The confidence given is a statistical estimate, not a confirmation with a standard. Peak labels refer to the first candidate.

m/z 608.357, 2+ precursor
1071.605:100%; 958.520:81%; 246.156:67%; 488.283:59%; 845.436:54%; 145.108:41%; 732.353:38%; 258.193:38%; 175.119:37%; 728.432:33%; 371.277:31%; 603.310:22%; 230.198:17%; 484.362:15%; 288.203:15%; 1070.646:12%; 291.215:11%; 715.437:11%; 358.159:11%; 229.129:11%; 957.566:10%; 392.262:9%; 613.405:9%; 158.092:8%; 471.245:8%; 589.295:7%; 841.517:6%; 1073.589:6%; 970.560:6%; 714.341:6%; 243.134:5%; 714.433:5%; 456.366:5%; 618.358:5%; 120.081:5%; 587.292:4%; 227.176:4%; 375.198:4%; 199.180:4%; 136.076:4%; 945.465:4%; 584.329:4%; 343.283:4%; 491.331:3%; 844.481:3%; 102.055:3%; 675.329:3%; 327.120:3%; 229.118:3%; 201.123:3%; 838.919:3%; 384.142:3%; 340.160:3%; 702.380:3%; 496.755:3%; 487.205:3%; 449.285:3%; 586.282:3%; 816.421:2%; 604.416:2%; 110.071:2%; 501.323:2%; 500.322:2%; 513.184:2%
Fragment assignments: y8 at 958.520, y2 at 246.156, y4 at 488.283, y7 at 845.436, cleaved tag at 145.108, y6 at 732.353, b1 at 258.193, y1 at 175.119, b5 at 728.432, b2 at 371.277, y5 at 603.310, a1 at 230.198, b3 at 484.362, internal IED at 358.159, y2-NH3 at 229.129, b4 at 613.405, y1-NH3 at 158.092, internal LIED at 471.245, b6 at 841.517, b7 at 970.560, y6-H2O at 714.341, internal IE at 243.134, a3 at 456.366, internal LI at 227.176, y3 at 375.198, internal LI-CO at 199.180, a2 at 343.283, imm(E) at 102.055, internal DL at 229.118, internal DL-CO at 201.123, internal EDLE at 487.205, y5-NH3 at 586.282
Best candidate: [iTRAQ4plex]-LLIEDLEAR
Certainty: near certain
Close rivals: -
Modifications: an iTRAQ 4-plex tag on the N-terminus | Elemental formula: C51[13C]3H94N13[15N]O17 | Theoretical neutral mass: 1214.6992 Da | Explained intensity: 71% | Cleavages seen: 8 of 8 | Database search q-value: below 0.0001 | From protein: NADH dehydrogenase [ubiquinone] 1 alpha subcomplex subunit 13 (Ndufa13, Q9ERS2) | Protein positions: 60-68 | Organism: Mus musculus | Neutral mass: 1214.699 Da | Order not fixed by the main ion series: none

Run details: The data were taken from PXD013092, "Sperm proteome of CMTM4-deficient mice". The sample was sourced from Mus musculus. Conditions of this sample: material: sperm; itraq mix: Cmtm4 knockout and wild type. The sample was digested using trypsin. Measurements were performed with Q Exactive as the instrument.